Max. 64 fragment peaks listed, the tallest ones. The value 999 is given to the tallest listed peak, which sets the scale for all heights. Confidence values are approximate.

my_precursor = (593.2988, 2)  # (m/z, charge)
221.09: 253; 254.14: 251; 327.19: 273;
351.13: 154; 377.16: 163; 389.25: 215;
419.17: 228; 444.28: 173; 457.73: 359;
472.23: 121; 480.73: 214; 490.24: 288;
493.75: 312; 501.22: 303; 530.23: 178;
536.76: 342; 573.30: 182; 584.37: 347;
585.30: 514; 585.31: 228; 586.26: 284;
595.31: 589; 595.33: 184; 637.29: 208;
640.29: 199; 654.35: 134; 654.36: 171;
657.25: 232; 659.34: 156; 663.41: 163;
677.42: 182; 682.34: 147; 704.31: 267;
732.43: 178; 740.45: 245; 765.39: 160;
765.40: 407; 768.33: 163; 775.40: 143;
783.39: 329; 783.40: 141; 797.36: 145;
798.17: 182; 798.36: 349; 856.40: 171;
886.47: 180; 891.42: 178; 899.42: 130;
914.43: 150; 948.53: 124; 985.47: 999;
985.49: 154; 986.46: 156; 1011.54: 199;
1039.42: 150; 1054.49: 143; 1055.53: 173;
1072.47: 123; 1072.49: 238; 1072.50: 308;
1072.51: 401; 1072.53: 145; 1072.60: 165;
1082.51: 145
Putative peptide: ISAMEQHIEK
Reliability: 0.99
PTMs: none | Formula: C50H84N14O17S | Cleavages seen: 6 of 9 | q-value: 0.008 | Protein's organism: Candidatus Lokiarchaeum | Measured neutral mass: 1184.583 Da | Residues whose order the peaks leave open: Q6-H7, I8-K10
Fragment annotation: 536.76 y9 2+, 654.36 y5, 765.39 y6-H2O, 783.40 y6, 797.36 b7, 914.43 y7, 985.47 y8, 1054.49 y9-H2O, 1072.51 y9

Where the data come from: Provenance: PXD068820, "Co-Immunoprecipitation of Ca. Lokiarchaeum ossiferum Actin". In terms of species, the sample is from Candidatus Lokiarchaeum ossiferum. Cleaved with trypsin. Recorded on timsTOF HT.